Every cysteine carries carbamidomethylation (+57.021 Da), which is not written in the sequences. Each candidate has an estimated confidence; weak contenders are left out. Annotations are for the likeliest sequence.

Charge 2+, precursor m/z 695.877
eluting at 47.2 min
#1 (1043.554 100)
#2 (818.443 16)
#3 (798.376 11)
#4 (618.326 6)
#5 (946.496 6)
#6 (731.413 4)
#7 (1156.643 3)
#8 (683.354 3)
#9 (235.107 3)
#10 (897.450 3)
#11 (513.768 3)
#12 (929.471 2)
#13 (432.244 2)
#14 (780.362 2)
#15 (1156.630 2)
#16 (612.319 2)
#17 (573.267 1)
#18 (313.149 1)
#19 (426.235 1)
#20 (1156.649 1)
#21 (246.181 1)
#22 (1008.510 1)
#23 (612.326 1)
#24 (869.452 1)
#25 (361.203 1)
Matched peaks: 1043.554 y_9, 818.443 y_7, 618.326 y_5, 946.496 y_8, 731.413 y_6, 683.354 PQSLWA internal, 235.107 b_2, 513.768 y_9-NH3²⁺, 929.471 y_8-NH3, 432.244 y_4, 1156.630 y_10, 313.149 PQS internal, 426.235 IPQS internal, 246.181 y_2, 361.203 y_3
Top candidate: AYIPQSLWADVK (secure)
Modified residues: none
Intensity explained: 85%
Bond coverage: 9 of 11
Protein: L-glutamate gamma-semialdehyde dehydrogenase (pruA, A0A3M7TFQ5)
Protein positions: 333-344
Organism: Chryseobacterium nematophagum
Order not fixed by the main ion series: A1-Y2, V11-K12

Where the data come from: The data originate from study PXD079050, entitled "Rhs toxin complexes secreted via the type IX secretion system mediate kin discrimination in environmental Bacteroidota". This one is from Chryseobacterium nematophagum. Sample details: material: culture supernatant (secreted proteins); time: overnight culture; extract: TCA precipitation. Proteins were digested with trypsin. Instrument for these spectra: timsTOF HT.